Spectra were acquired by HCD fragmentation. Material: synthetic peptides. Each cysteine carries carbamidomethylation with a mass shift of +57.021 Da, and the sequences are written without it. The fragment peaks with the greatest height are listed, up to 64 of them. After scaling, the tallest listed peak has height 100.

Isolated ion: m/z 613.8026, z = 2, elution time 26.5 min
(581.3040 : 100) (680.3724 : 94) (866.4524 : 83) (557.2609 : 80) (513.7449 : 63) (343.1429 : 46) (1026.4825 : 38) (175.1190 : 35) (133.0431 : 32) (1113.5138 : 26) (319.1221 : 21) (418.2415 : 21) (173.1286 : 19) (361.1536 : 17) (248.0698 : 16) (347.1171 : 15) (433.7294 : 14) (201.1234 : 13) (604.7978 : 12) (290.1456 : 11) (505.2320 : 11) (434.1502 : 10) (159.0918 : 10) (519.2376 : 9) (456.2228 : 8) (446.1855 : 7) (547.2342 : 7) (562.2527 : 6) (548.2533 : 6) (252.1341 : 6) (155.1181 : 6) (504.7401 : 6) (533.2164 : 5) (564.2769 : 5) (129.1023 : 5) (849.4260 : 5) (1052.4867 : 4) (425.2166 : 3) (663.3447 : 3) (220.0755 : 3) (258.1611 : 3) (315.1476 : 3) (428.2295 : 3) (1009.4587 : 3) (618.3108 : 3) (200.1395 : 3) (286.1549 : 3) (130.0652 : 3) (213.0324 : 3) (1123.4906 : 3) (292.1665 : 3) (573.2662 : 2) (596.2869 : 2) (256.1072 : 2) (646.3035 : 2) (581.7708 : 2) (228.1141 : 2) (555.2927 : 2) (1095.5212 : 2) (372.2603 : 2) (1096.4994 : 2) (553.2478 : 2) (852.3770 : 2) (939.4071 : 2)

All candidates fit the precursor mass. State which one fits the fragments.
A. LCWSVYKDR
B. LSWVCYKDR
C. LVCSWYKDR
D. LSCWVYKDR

Best fit: D
The counts of b and y ions that match are 10 for A, 11 for B, 8 for C and 16 for D.

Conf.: secure, 99%
Assignments: 133.0431 is imm(C(cam)) | 159.0918 is imm(W) | 173.1286 is a(2) | 175.1190 is y(1) | 201.1234 is b(2) | 220.0755 is internal SC-CO | 248.0698 is internal SC | 258.1611 is internal WV-CO | 286.1549 is internal WV | 290.1456 is y(2) | 292.1665 is internal YK | 319.1221 is internal CW-CO | 343.1429 is b(3)-H2O | 347.1171 is internal CW | 361.1536 is b(3) | 418.2415 is y(3) | 425.2166 is y(6)-NH3++ | 433.7294 is y(6)++ | 434.1502 is internal SCW | 446.1855 is internal CWV | 504.7401 is y(7)-H2O++ | 505.2320 is y(7)-NH3++ | 513.7449 is y(7)++ | 519.2376 is a(4) | 533.2164 is internal SCWV | 547.2342 is b(4) | 548.2533 is y(8)-H2O++ | 557.2609 is y(8)++ | 564.2769 is y(4)-NH3 | 581.3040 is y(4) | 604.7978 is precursor-H2O++ | 618.3108 is a(5) | 646.3035 is b(5) | 663.3447 is y(5)-NH3 | 680.3724 is y(5) | 849.4260 is y(6)-NH3 | 866.4524 is y(6) | 1009.4587 is y(7)-NH3 | 1026.4825 is y(7) | 1052.4867 is b(8) | 1113.5138 is y(8)